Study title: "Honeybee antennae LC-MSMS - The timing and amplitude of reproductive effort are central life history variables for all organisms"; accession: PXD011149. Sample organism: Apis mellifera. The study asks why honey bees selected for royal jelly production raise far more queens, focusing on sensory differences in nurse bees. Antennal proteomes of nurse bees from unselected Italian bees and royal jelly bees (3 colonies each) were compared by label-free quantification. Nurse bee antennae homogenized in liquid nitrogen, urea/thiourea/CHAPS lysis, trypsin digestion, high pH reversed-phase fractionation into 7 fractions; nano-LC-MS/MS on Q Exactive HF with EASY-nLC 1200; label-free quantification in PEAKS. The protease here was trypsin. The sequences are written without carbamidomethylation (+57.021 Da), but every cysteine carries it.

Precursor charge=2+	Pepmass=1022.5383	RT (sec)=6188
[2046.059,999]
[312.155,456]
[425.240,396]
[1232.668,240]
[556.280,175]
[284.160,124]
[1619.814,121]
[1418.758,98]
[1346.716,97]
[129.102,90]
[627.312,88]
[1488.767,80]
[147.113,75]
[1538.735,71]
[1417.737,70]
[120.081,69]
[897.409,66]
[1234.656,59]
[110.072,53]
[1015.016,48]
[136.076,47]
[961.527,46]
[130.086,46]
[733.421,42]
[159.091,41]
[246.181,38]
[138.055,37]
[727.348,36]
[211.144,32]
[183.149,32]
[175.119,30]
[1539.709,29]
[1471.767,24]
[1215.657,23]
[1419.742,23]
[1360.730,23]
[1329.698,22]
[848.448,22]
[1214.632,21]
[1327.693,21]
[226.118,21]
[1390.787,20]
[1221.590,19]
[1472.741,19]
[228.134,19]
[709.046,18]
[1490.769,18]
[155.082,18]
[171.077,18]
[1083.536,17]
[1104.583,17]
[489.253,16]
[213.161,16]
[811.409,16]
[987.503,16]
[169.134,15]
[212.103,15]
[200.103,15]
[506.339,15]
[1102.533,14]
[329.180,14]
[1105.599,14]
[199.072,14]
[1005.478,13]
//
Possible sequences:
1) AQ[Ammonia-loss]LLM[Oxidation]AANPFNRPDLFVK	long shot, 25%
2) none of these	likely, 75%
Peak identities: imm F at 120.081, y1-H2O+ at 129.102, y1-NH3+ at 130.086, y1+ at 147.113, a2+ at 155.082, y2+ at 246.181, y4+ at 506.339, b5+ at 556.280, b6+ at 627.312, internal PFNRPD at 727.348, y10-NH3+ at 1215.657, y10+ at 1232.668, y11-NH3+ at 1329.698, y11+ at 1346.716, y12+ at 1417.737, y13-NH3+ at 1471.767, y13+ at 1488.767, b14+ at 1538.735